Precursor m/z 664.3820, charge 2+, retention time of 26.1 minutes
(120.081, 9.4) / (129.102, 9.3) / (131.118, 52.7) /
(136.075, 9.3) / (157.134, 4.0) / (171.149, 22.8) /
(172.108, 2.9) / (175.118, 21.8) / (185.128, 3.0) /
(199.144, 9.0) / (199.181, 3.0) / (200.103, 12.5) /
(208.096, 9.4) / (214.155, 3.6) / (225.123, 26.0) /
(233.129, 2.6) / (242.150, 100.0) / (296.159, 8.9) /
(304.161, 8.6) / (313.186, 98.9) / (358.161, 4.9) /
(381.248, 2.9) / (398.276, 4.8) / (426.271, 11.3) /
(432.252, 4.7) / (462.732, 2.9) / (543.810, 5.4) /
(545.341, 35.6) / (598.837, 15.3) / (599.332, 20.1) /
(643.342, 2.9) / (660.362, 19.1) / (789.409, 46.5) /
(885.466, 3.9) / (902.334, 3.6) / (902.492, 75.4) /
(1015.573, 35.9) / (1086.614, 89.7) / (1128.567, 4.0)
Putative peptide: IQAIIEDIKER - 0.99
Molecular formula: C58H102N16O19 | Monoisotopic mass: 1326.7507 Da | Precursor error: -1.0 ppm | Explained intensity: 83% | Cleavages seen: 9 of 10 | Observed mass: 1326.749 Da | Order taken from the database: I1-Q2
Labelled peaks: 175.118 -> y1; 304.161 -> y2; 432.252 -> y3; 545.341 -> y4; 660.362 -> y5; 789.409 -> y6; 902.492 -> y7; 1015.573 -> y8; 1086.614 -> y9; 543.810 -> y9++; 242.150 -> b2; 313.186 -> b3; 426.271 -> b4; 643.342 -> y5-NH3; 885.466 -> y7-NH3; 598.837 -> y10-H2O++; 599.332 -> y10-NH3++; 225.123 -> b2-NH3; 296.159 -> b3-NH3; 214.155 -> a2; 398.276 -> a4; 157.134 -> AI-CO internal; 172.108 -> QA-CO internal; 185.128 -> AI internal; 200.103 -> QA internal; 358.161 -> IED internal

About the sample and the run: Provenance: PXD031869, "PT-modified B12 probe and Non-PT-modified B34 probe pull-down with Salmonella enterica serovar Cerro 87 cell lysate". Derived from Salmonella enterica subsp. enterica serovar Cerro. Recorded for this sample: strain: Cerro 87; material: cell lysate pull-down; medium: LB; treatment: PT-modified DNA probe B12 pull-down. Protein cleavage by trypsin. Spectra were acquired on Q Exactive.